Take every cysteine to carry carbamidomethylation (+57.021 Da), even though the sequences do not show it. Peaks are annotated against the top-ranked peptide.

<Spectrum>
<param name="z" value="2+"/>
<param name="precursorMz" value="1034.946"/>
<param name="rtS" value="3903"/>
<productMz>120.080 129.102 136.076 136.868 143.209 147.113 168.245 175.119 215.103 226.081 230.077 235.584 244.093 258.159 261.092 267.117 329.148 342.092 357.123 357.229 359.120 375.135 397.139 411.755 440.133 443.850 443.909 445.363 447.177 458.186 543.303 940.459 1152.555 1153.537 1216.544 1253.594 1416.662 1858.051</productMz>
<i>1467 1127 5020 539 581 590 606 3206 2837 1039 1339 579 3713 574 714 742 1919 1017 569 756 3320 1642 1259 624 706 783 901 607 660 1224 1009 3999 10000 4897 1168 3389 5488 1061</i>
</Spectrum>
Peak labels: y1 = 175.119; y9 = 1216.544; b2 = 215.103; b3 = 329.148; b4 = 458.186; y4-CH4SO = 543.303; y10-CH4SO = 1253.594; y11-CH4SO = 1416.662; int NEM-H2O = 357.123; int DNE = 359.120; int NEM = 375.135; immonium F = 120.080; immonium Y = 136.076
Ranking:
1) VDNEMYTPDSFYWVM(ox)R: 75%
2) VDNEM(ox)YTPDSFYWVMR: 15%
Too few site-determining ions to place the modification firmly.
Source protein: Dipeptidase (HMPREF9195_00559, A0AA87NTU3)
Protein positions: 376-391
Precursor neutral mass: 2067.877 Da

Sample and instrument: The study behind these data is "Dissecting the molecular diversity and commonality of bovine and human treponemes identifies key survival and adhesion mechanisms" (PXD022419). Proteins were cut into peptides with trypsin. MS/MS acquired on Q Exactive.